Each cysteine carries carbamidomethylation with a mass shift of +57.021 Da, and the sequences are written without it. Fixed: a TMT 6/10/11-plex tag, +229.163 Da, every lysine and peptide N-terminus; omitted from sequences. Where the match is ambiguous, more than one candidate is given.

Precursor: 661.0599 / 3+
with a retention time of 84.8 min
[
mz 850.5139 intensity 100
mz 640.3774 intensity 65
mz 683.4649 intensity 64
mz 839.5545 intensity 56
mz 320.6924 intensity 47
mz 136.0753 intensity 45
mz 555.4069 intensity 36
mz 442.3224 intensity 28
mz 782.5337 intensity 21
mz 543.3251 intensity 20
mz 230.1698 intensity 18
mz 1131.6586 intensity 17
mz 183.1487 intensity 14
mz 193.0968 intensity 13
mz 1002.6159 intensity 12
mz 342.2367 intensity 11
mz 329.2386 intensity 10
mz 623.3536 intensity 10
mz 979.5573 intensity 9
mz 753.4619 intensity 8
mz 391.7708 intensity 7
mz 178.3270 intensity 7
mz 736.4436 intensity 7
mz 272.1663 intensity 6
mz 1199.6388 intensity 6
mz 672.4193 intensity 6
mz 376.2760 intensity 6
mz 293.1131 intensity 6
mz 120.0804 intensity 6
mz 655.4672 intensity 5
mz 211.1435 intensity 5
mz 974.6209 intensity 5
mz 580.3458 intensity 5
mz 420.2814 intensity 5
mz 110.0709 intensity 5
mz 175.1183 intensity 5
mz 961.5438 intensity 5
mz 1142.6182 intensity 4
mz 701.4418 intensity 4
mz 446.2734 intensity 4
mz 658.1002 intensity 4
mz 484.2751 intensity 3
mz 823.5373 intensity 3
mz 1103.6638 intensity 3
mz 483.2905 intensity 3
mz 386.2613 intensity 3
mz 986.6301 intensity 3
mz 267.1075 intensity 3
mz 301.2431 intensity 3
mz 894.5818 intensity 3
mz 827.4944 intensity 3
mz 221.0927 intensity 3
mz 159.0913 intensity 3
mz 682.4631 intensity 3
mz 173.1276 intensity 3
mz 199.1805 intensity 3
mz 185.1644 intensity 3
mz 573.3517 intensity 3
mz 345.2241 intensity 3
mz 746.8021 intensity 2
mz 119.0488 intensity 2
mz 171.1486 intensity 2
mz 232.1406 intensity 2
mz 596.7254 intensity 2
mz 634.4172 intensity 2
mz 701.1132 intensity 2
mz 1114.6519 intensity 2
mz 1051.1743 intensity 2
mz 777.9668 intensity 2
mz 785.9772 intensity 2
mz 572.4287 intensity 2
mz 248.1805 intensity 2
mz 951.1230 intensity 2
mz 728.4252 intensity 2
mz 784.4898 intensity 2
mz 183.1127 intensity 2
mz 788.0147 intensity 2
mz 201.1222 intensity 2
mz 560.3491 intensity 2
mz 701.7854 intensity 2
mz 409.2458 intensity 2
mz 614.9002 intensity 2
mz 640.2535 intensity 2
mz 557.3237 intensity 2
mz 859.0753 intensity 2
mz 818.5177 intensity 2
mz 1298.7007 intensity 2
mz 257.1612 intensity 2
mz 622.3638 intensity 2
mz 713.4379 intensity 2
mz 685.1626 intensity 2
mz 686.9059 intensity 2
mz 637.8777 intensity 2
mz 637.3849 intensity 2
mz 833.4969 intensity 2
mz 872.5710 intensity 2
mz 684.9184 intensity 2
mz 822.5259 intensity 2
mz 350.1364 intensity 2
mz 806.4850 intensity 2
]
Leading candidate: VLIQVGYEPLPPTIGR
Match confidence: 0.99
Calculated monoisotopic mass: 1980.1611 Da | Precursor mass error: -1.6 ppm | Matched intensity: 78% | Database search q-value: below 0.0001 | Protein: Mitochondrial carrier homolog 2 (MTCH2, Q9Y6C9) | Residues: 26-41 | Species: Homo sapiens | Order taken from the database: none
Ions assigned: y8 850.5139; y6 640.3774; b4 683.4649; b6 839.5545; y6^2 320.6924; immonium Y 136.0753; b3 555.4069; b2 442.3224; b5 782.5337; y5 543.3251; cleaved tag 230.1698; b8 1131.6586; internal-PL-CO 183.1487; internal-GY-CO 193.0968; b7 1002.6159; b1 329.2386; y6-NH3 623.3536; y9 979.5573; y7 753.4619; y5^2 272.1663; y11 1199.6388; internal-YE 293.1131; a4 655.4672; internal-PL 211.1435; a7 974.6209; y1 175.1183; y9-H2O 961.5438; y10 1142.6182; y4 446.2734; a8 1103.6638; a1 301.2431; internal-GY 221.0927; y3 345.2241; y2 232.1406; internal-LPPT 409.2458; y12 1298.7007; y6-H2O 622.3638; b6-NH3 822.5259; internal-GYE 350.1364

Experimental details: Species: Homo sapiens. Proteolysis was carried out with trypsin. Spectra were acquired by HCD fragmentation; the instrument was Orbitrap Fusion Lumos.